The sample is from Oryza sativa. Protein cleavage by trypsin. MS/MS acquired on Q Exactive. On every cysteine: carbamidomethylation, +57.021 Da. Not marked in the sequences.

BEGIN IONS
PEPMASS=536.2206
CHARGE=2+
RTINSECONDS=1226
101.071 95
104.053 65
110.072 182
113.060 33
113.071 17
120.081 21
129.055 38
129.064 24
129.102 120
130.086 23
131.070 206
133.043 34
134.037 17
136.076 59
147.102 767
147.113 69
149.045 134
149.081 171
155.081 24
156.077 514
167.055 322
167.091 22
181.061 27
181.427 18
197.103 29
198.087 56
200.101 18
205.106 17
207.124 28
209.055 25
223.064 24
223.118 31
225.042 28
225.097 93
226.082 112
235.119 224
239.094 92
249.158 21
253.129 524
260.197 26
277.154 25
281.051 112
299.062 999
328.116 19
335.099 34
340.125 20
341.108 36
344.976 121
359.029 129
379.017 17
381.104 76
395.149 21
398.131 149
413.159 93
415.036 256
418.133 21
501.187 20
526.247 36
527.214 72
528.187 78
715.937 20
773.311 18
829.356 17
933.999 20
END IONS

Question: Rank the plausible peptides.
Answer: QNDGMICPH (prob. 99%)

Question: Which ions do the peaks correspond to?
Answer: 101.071 [a1], 104.053 [imm M], 110.072 [imm H], 133.043 [imm C(cam)], 156.077 [y1], 225.097 [b2-H2O], 226.082 [b2-NH3], 235.119 [y2-H2O], 253.129 [y2], 340.125 [b3-H2O], 341.108 [b3-NH3], 395.149 [y3-H2O], 398.131 [b4-NH3], 413.159 [y3], 526.247 [y4], 527.214 [precursor-H2O(2+)], 528.187 [b5-H2O]

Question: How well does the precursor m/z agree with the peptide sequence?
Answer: The error is -0.7 ppm relative to the theoretical m/z of 536.2210.

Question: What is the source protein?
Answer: Lectin (Os04g0173800, Q0JF21), residues 34 to 42 (not unique: other genes encoding it, 1).

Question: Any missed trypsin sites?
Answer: No.

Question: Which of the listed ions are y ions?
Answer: y1, y2, y3 and y4.